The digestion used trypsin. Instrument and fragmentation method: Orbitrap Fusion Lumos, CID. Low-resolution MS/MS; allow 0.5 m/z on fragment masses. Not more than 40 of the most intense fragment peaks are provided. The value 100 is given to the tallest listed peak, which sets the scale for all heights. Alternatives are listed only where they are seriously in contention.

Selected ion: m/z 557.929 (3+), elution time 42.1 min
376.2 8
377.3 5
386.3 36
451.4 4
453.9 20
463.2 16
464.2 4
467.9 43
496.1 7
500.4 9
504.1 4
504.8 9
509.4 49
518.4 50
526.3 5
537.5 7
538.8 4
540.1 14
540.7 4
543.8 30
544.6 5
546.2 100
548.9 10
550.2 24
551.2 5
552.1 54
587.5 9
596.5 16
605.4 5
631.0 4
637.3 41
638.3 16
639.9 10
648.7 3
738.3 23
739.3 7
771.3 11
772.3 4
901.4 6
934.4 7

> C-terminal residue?
The residue is arginine (R).

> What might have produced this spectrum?
1. [+229.1629]-HTSTDYTSSSSNR (confidence 0.99)

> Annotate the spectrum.
| m/z | ion |
|---|---|
| 376.2 | y3 |
| 386.3 | b5++ |
| 451.4 | y8++ |
| 463.2 | y4 |
| 464.2 | y4 iso1 |
| 467.9 | b6++ |
| 518.4 | b7++ |
| 550.2 | y5 |
| 551.2 | y5 iso1 |
| 552.1 | parent-H2O+++ |
| 596.5 | b9-H2O++ |
| 605.4 | b9++ |
| 637.3 | y6 |
| 638.3 | y6 iso1 |
| 639.9 | b10-H2O++ |
| 648.7 | b10++ |
| 738.3 | y7 |
| 739.3 | y7 iso1 |
| 771.3 | b5 |
| 772.3 | b5 iso1 |
| 901.4 | y8 |
| 934.4 | b6 |

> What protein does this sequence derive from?
Complement component C7 (C7, A0ABK0M8W6), residues 189 to 201.

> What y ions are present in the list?
y3, y4, y5, y6, y7 and y8.